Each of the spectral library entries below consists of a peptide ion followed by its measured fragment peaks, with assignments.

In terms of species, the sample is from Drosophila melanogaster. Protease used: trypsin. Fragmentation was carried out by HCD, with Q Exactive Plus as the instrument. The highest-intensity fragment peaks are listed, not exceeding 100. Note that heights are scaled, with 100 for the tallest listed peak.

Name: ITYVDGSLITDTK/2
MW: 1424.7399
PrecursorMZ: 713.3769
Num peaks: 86
105.498 5
110.072 3
116.505 3
119.049 2
125.300 2
129.102 9 y1-18
134.623 2
136.070 2
136.076 81 imm. Y
142.123 11
147.113 7 y1
152.107 3
166.115 2
169.134 4
170.060 2
175.119 4
184.750 2
187.144 37 a2
197.129 16 b2-18
199.109 2
199.181 3 LI-28 internal
200.140 2
201.124 3 SL internal
209.103 2
213.160 2
215.139 34 b2
222.625 2
224.280 3
227.175 2 LI internal
230.150 2 y2-18
233.876 2
235.144 34 YV-28 internal
237.123 17 TY-28 internal
247.108 3 TY-18 internal
248.161 16 y2
258.145 2 GSL internal
263.139 12 YV internal
265.118 14 TY internal
301.188 2
315.170 4
330.071 2
330.725 2
333.180 2
340.672 2
355.160 2
355.585 2
360.192 43 b3-18
363.187 8 y3
373.172 5 DGSL internal
378.166 6 YVD internal
378.202 12 b3
449.276 3 a4
454.230 3
456.207 2
458.260 2
464.235 23 y4
477.272 5 b4
486.255 5
515.774 2 y10-18^2
577.319 12 y5
592.296 3 b5
606.314 3 y11^2
617.295 2
656.837 2 y12^2
690.404 5 y6
696.324 2
702.399 2
718.341 3 b7-18
723.366 2
736.351 3 b7
751.383 3
777.435 7 y7
822.372 3
834.457 41 y8
849.434 2 b8
931.471 5 y9-18
949.483 100 y9
964.462 3
976.536 2
1030.544 4 y10-18
1048.552 48 y10
1048.663 3
1129.014 3
1211.615 43 y11
1312.667 10 y12
1322.641 2
Certainty: 0.99

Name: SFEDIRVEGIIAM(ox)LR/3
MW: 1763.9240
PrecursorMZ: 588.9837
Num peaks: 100
129.103 11
130.065 4
130.087 5
136.076 7
143.118 5 GI-28 internal
144.081 2
147.113 6
157.134 21 IA-28 internal
158.092 2 y1-17
159.092 4
162.091 7
171.113 2 GI internal
173.129 6
175.119 11 y1
185.129 5 IA internal
185.165 5
187.144 3
197.129 2
199.181 4 II-28 internal
200.140 3
201.069 6
201.123 6
207.113 100 a2
213.160 4
215.139 2
217.134 2
218.150 2
225.098 2
227.176 2 II internal
235.108 18 b2
244.166 2
249.123 4 FE-28 internal
260.197 2
272.173 2
277.119 2 FE internal
288.203 2 y2
296.197 2
310.184 3 y5^2
314.153 16
316.151 3
342.148 5
344.147 2
362.157 2
371.241 2 y3-64
416.264 2
435.239 4 y3
442.277 6 y4-64
506.276 13 y4
517.251 2 b9^2
555.365 6 y5-64
555.844 2
558.264 2
559.795 2
570.325 2
571.313 2
572.617 2
579.778 2
586.369 6
587.341 5 y10^2
610.314 3
611.886 22 y11-64^2
619.360 14 y5
643.885 36 y11^2
667.880 3
669.399 13 y12-64^2
677.345 4
689.398 2
699.451 3
701.398 26 y12^2
704.322 2
718.020 2
723.694 6
724.916 3
725.415 3
725.469 4 y7-64
733.920 37 y13-64^2
742.374 2
745.875 2
748.360 2 b6
756.913 8 y13-18^2
765.919 69 y13^2
789.466 4 y7
797.453 2
799.394 2
807.455 3 y14-64^2
816.386 2
839.453 3 y14^2
857.919 4
914.463 3
918.508 2 y8
965.533 5
977.543 4
1017.575 2 y9
1033.493 7 b9
1109.559 2
1118.583 2 a10
1119.583 2 a10 13C
1146.580 6 b10
1207.574 2
1353.679 5
Certainty: 0.99

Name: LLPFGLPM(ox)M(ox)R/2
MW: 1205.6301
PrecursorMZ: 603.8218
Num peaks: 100
84.045 12
84.081 17
86.097 100 imm. L/I
87.056 6
88.040 3
97.169 14
101.071 11
102.055 5
110.072 15
120.081 74 imm. F
129.066 9
129.102 27
130.086 7
136.076 12
141.102 5
147.113 7
158.092 3 y1-17
159.092 6
171.076 3
172.072 5
173.128 3
175.119 24 y1
183.149 4
185.092 3
185.165 4
187.144 3
191.118 3
199.071 6
199.181 39 a2
200.139 6
201.123 5
211.145 3
216.098 37
217.083 4
217.134 44
219.112 3
223.834 5
227.176 17 b2
233.165 4
235.119 2
235.640 20
242.149 5
243.134 3
245.129 27
251.150 4
261.160 3
270.108 3
274.187 5
276.134 3
287.135 23
288.203 5
295.110 4
300.171 3
302.150 23 PFG internal
307.144 3
309.173 2
324.229 3 b3
324.521 3
346.224 3
371.172 3
373.218 10
387.239 24
389.182 8
391.200 4
415.233 18 LPFG internal
416.261 5
417.178 4
426.740 4
438.246 3
442.211 3 y7^2
453.246 5
458.739 33 y8-64^2
470.272 46
489.744 7
490.702 3
490.738 92 y8^2
502.243 21 y4-64
529.346 8
540.282 7
548.289 3
566.243 51 y4
615.253 4
617.340 19
658.389 23
672.351 18 y6-64
719.366 4
723.402 4
728.337 3
736.349 39 y6
771.473 29
819.416 7 y7-64
822.477 3
834.484 3
852.473 5
883.415 18 y7
916.472 22 y8-64
918.542 20
980.468 16 y8
989.578 17
1076.531 4 y9-17
Certainty: 0.99

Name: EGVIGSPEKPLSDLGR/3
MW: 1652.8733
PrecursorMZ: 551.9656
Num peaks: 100
120.081 29
129.103 50
130.086 11
136.076 91
145.061 7
147.113 26
169.061 11 b2-18
171.113 6
173.129 6
175.119 22 y1
183.113 8
185.165 17
187.072 34 b2
187.108 7
187.144 29
199.108 8
199.180 6
200.103 8
201.123 11
215.139 12
216.134 7
221.092 8
226.119 8
227.103 27
234.145 16
240.134 26
244.166 7
251.151 6
254.150 7
255.080 9
258.145 14 a3
260.197 10
262.151 7
268.129 11 b3-18
286.140 22 b3
300.138 7
308.124 10
320.176 7
328.133 12
345.224 31 y3
353.219 23
355.198 28 PEK internal
365.146 8
371.157 8 GSPE internal
397.256 9
425.215 14
435.899 11
436.737 18
438.236 7 b5-18
443.262 15 y8^2
461.210 7
469.205 10
479.772 18
508.282 6
510.340 9
521.268 6
536.285 8
542.795 11
545.282 10
547.286 10 y5
556.309 79 y10^2
561.329 6
562.257 17
568.274 21
572.284 20
572.801 6
590.821 10 y11-18^2
599.825 29 y11^2
619.331 23 y12-18^2
628.336 95 y12^2
636.347 7
639.385 22
653.342 15
661.325 20
667.343 16
669.313 7
675.369 11
684.878 63 y13^2
686.324 45
686.858 10
697.296 7
718.360 6
718.857 21
726.881 12
734.414 7 y14^2
735.408 11
738.379 18
738.453 17
757.421 100 y7
762.400 12
762.924 8 y15^2
774.410 9
785.394 24
795.473 62
866.438 12
885.513 13 y8
958.537 9
1014.560 8 y9
1056.481 6
1111.614 7 y10
Certainty: 0.99

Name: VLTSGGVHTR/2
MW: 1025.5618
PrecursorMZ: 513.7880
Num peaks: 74
72.082 41 imm. V
74.061 7 imm. T
81.743 2
84.045 2
84.081 15
86.097 41 imm. L/I
87.056 4
88.883 2
90.490 5
90.617 2
97.169 9
97.172 2
100.879 2
101.072 4
104.053 5
110.072 5 imm. H
118.361 3
126.065 2
128.713 2
129.102 15
130.086 3
141.570 2
142.630 2
145.097 8
147.113 11
161.092 4 TS-28 internal
170.188 2
173.092 4
175.119 10 y1
178.841 2
185.165 100 a2
189.087 5 TS internal
201.123 17
213.160 54 b2
215.139 5 LT internal
228.313 3
244.166 8
248.161 6
270.181 2
273.882 2
276.167 4 y2
288.202 3
313.672 4 y6^2
314.207 8 b3
338.801 2
357.188 13 y7^2
376.694 5
383.228 3 b4-18
390.204 3
398.706 12 y8-18^2
401.299 2
407.712 39 y8^2
413.226 7 y3
446.746 3
455.248 9 y9-18^2
456.245 2
461.248 2
462.920 2
464.255 11 y9^2
495.776 4
504.783 16 precursor-18^2
555.324 3
569.314 9 y5
626.337 23 y6
713.369 42 y7
732.655 3
744.697 4
797.395 3 y8-17
798.408 8
814.339 3
814.417 97 y8
814.476 2
814.496 3
927.499 6 y9
Certainty: 0.99

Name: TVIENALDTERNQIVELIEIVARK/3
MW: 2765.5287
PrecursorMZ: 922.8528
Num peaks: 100
201.123 98 b2
213.160 4 VI internal
215.139 8 IE-28 internal
229.118 5 LD internal
243.134 19 IE internal
269.186 5
303.214 5 y2
314.207 24 b3
342.202 7 VIE internal
357.177 11 IEN internal
374.251 10 y3
414.769 5 y7^2
415.252 4 a4
425.239 4 b4-18
428.214 6 IENA internal
443.250 14 b4
471.311 6 y8^2
473.320 20 y4
535.832 6 y9^2
540.264 4 b5-17
557.294 6 b5
585.367 10 y10^2
586.404 29 y5
587.296 4
593.293 4
610.320 9 b6-18
611.303 12 b6-17
628.331 21 b6
642.813 11
678.842 4 b12^2
687.355 15
699.356 6
700.436 4
715.446 64 y6
724.386 4 b7-17
733.864 6 b13-18^2
734.361 11 b13-17^2
741.419 4 b7
742.871 41 b13^2
748.890 4
775.438 4
785.416 5
790.409 8 b14-18^2
790.903 8 b14-17^2
799.413 23 b14^2
813.401 7
813.912 4
818.452 6 y21^3
828.530 54 y7
840.438 4 b15-17^2
841.010 10 y14^2
848.947 12 b15^2
850.472 6
856.145 46 y22^3
857.405 6
889.168 4 y23^3
904.461 5 b16-18^2
904.960 7 b16-17^2
905.539 9 y15^2
913.468 20 b16^2
916.847 6 precursor-18^3
917.177 19 precursor-17^3
941.614 33 y8
956.055 37 y16^2
961.508 4
970.008 6 b17^2
970.508 9 b17^2 13C
1006.062 5
1013.568 51 y17^2
1061.102 4 y18-18^2
1070.110 66 y18^2
1070.631 56
1071.664 21
1085.528 4
1097.121 4 y19-17^2
1098.605 5
1105.629 46 y19^2
1154.136 14 y20-17^2
1162.651 76 y20^2
1169.725 54 y10
1198.607 4
1210.656 5
1218.169 11 y21-18^2
1218.665 22 y21-17^2
1227.172 92 y21^2
1232.658 5 b22^2
1242.634 5 b11
1274.710 4 y22-18^2
1275.203 14 y22-17^2
1282.808 11 y11
1283.712 100 y22^2
1289.201 4
1310.723 5 b23^2
1319.723 4
1356.684 6 b12
1383.691 4
1484.736 11 b13
1597.819 10 b14
1696.884 7 b15
1825.930 4 b16
Certainty: 0.99